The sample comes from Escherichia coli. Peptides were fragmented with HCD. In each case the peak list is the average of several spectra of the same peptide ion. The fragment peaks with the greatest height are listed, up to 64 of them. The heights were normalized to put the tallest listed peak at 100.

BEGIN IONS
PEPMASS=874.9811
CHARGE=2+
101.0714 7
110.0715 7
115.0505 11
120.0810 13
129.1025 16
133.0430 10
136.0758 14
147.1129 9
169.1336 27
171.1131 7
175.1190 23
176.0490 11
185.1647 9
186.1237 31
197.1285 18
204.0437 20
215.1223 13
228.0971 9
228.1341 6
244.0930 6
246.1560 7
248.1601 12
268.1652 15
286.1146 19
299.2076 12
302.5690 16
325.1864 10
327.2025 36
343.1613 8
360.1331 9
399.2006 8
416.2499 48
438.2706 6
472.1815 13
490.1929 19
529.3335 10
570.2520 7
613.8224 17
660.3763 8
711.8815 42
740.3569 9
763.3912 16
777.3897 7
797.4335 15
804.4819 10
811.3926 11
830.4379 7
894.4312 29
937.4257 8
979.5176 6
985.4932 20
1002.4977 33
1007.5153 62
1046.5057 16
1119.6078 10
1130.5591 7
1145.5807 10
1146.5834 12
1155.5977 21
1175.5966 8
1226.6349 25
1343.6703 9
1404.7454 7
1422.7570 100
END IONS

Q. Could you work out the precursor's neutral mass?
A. Mass (neutral) 1747.948 Da, computed as (m/z − 1.00728) × 2.

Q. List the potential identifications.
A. [+43.0058]-AVIPVAGLGMHMLPATK
Confidence in the match: 0.99
Competing matches: none found

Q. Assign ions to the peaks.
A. y1 +K = 147.1129 | y2 +T = 248.1601 | y4 +PA = 416.2499 | y5 +L = 529.3335 | y6 +M = 660.3763 | y7 +H = 797.4335 | y9 +GM = 985.4932 | y11 +GL = 1155.5977 | y12 +A = 1226.6349 | y12++ = 613.8224 | y14 +PV = 1422.7570 | y14++ = 711.8815 | b1 +[+43.0058]-A = 115.0505 | b3 +VI = 327.2025 | y1-H2O = 129.1025 | y14-H2O = 1404.7454 | a2 = 186.1237 | a3 = 299.2076 | internal PV-CO = 169.1336 | internal VA = 171.1131 | internal PV = 197.1285 | internal VAG = 228.1341 | internal PVA = 268.1652 | internal PVAG = 325.1864 | internal PVAGL = 438.2706 | immonium H = 110.0715

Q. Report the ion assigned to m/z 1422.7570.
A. The signal at m/z 1422.7570 is annotated y14: the last 14 residues (PVAGLGMHMLPATK), charge 1+.

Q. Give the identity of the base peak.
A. For m/z 1422.7570, the assignment is y14: the last 14 residues (PVAGLGMHMLPATK), charge 1+.

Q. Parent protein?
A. UTP--glucose-1-phosphate uridylyltransferase (galF, P0AAB6), residues 6 to 22.